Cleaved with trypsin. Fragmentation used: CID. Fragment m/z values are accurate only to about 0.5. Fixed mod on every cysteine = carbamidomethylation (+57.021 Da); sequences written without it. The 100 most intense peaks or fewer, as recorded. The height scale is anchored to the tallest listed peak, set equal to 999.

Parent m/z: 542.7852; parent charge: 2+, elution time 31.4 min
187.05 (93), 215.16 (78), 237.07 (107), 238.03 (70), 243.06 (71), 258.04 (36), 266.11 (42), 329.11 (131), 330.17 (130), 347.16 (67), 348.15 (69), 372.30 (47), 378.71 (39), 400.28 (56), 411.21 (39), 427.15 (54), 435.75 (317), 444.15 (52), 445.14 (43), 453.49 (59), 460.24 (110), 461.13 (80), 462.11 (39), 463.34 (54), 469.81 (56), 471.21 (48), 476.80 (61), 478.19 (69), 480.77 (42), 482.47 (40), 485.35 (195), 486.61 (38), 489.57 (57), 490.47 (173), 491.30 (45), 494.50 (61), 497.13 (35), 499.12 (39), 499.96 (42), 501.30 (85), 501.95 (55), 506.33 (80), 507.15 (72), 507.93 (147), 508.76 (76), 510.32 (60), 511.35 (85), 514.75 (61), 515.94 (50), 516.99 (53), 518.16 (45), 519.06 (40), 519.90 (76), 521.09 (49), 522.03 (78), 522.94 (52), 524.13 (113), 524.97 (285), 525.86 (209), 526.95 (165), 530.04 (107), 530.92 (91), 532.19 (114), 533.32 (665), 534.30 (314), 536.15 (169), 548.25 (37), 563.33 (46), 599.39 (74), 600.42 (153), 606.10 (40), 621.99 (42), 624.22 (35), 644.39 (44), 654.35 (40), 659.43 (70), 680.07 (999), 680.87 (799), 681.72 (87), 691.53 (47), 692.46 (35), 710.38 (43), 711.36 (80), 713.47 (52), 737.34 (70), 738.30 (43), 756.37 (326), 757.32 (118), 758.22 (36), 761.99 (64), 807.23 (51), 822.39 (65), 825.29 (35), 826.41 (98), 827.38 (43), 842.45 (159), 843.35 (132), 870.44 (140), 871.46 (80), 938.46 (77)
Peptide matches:
1) IEEIEAAGPR	99%
Modified residues: none
Precursor mass error: -0.2 ppm
Bond coverage: 6 of 9
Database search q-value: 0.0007
Observed mass: 1083.556 Da
Labelled peaks: 215.16 -> a(2), 243.06 -> b(2), 329.11 -> y(3), 372.30 -> b(3), 400.28 -> y(4), 471.21 -> y(5), 485.35 -> b(4), 533.32 -> parent-18(2+), 600.42 -> y(6), 713.47 -> y(7), 756.37 -> b(7), 757.32 -> b(7) iso1, 842.45 -> y(8)